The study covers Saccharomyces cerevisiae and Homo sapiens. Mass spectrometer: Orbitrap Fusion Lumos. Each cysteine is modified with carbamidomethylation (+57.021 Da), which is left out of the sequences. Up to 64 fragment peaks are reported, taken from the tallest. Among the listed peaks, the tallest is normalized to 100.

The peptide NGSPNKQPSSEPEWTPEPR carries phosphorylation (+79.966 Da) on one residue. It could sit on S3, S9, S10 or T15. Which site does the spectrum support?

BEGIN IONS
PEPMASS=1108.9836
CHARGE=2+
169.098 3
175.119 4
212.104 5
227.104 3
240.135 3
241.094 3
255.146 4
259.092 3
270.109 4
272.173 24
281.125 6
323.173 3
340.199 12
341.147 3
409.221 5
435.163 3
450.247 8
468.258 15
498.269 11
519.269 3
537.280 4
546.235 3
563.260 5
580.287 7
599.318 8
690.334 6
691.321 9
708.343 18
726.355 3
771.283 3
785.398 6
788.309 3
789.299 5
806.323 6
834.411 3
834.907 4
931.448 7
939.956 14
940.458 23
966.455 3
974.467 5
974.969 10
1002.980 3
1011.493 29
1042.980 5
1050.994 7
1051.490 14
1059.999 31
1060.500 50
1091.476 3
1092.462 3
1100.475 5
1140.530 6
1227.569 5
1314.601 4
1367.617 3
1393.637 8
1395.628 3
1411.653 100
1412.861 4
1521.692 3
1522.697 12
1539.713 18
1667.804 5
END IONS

It is on S3, making the peptide NGS[Phospho]PNKQPSSEPEWTPEPR. Compatible with y16++ at 939.956, y12 at 1411.653 and y13 at 1539.713: S3. Not compatible: S9. The observation of y16++ at 939.956, y12 at 1411.653 and y13 at 1539.713 is consistent with S3 and inconsistent with S10. The ions y8 at 1011.493, y12 at 1411.653 and y13 at 1539.713 fit S3 and not T15.

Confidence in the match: confident
Peak identities:
ion	m/z
y12	1411.653
precursor-H3PO4++ iso1	1060.500
precursor-H3PO4++	1059.999
y8	1011.493
y2	272.173
y16++ iso1	940.458
b7-H3PO4	708.343
y13	1539.713
internal PNKQ	468.258
y16++	939.956
internal PNK	340.199
y13-NH3	1522.697
y4	498.269
y17-H3PO4++ iso1	974.969
y5	599.318
y12-H2O	1393.637
y16-NH3++	931.448
b6-H3PO4	580.287
b7	806.323
y6	785.398
y9	1140.530
internal PN	212.104
precursor-NH3++	1100.475
y10	1227.569
b7-NH3	789.299
y14	1667.804
y17-H3PO4++	974.467
y1	175.119
y14++ iso1	834.907
y11	1314.601
y2-NH3	255.146
b7-H2O	788.309
y14++	834.411
y13-H2O	1521.692
internal EP	227.104
b3-H3PO4	241.094
y18-H3PO4++	1002.980